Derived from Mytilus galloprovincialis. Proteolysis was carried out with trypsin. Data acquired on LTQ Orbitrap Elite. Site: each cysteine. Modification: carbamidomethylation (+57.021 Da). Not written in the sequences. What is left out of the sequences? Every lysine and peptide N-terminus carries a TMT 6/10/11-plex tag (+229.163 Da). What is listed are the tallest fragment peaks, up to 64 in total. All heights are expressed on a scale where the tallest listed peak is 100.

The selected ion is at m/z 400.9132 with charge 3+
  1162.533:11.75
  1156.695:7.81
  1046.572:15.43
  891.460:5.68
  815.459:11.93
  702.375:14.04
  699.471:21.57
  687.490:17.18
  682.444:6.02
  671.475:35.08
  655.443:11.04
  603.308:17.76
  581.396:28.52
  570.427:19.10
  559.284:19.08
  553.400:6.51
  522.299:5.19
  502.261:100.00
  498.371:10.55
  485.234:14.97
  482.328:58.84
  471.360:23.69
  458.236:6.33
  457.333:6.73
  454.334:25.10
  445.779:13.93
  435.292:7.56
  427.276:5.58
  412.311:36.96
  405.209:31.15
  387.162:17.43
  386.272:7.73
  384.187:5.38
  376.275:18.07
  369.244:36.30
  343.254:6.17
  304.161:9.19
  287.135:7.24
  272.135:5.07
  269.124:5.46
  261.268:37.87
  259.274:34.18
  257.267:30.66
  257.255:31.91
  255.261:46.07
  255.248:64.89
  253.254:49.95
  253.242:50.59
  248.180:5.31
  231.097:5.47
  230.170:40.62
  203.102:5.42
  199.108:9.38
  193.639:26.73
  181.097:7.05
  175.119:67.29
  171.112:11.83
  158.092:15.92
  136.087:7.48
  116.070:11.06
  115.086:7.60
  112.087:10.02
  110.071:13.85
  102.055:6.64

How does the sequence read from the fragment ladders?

Precursor neutral mass is 1199.718 Da (m/z 400.9132, charge state 3+).

y ladder, starting at 19.018 for water plus a proton, read from the C-terminus:
y1 175.119: +156.101 = R
y2 304.161: +129.042 = E
y3 405.209: +101.048 = T
y4 502.261: +97.052 = P
y5 603.308: +101.047 = T
y6 702.375: +99.067 = V
y7 815.459: +113.084 = L/I
From the last y ion to the intact peptide (MH+): 385.27 = R with the terminal +229.16

b series (read from the N-terminus; start 1.007, a proton):
b1 386.272: +385.265 = R with the terminal +229.16
b? 699.471: +313.199 = residues not identified by this step

Assigned peptide RIVTPTER, theoretical mass 1199.719 Da. The steps do not tell L from I, so the letters chosen there are not shown by the ladders.

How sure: very high, 99%
Fragment annotation: 175.119 [y1], 304.161 [y2], 405.209 [y3], 502.261 [y4], 603.308 [y5], 702.375 [y6], 815.459 [y7], 386.272 [b1], 193.639 [b1(2+)], 699.471 [b4], 158.092 [y1-NH3], 287.135 [y2-NH3], 485.234 [y4-NH3], 482.328 [b2-NH3], 581.396 [b3-NH3], 682.444 [b4-NH3], 471.360 [a2], 570.427 [a3], 671.475 [a4], 102.055 [imm. E], 112.087 [imm. R-NH3], 230.170 [cleaved tag]